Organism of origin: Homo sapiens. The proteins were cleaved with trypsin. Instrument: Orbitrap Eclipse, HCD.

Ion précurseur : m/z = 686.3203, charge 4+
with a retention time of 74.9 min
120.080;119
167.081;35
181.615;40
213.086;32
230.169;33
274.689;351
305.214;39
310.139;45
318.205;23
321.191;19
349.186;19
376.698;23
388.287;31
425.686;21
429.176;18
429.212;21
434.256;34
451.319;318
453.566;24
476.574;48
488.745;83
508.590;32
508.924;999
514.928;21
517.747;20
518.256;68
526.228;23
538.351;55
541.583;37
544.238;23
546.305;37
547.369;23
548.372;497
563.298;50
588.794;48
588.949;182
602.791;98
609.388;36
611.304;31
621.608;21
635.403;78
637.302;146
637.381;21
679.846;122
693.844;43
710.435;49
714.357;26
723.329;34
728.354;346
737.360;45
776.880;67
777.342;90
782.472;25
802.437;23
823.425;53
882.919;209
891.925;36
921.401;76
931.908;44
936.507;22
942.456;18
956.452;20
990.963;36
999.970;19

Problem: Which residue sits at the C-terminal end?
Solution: That is lysine (K).

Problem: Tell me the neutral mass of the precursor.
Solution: Neutral mass = 4 × (m/z − 1.00728) = 2741.252 Da.

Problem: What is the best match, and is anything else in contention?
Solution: [TMTpro]-EEC[Carbamidomethyl]PRPMS[Phospho]IS[Phospho]PPDFSPK[TMTpro]
Confidence: 99%

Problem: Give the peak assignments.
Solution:
F immonium: 120.08
y2++: 274.69
tag ion: 305.21
internal PPD: 310.14
y3++: 318.21
b1: 434.26
y1: 451.32
b5++: 488.75
internal PPDFS: 544.24
y7++: 546.31
y2: 548.37
b2: 563.30
b7++: 602.79
y3: 635.40
b8-H3PO4++: 637.30
b9-H3PO4++: 693.84
b3: 723.33
b10-H3PO4++: 777.34
y4: 782.47
b13-H3PO4++: 931.91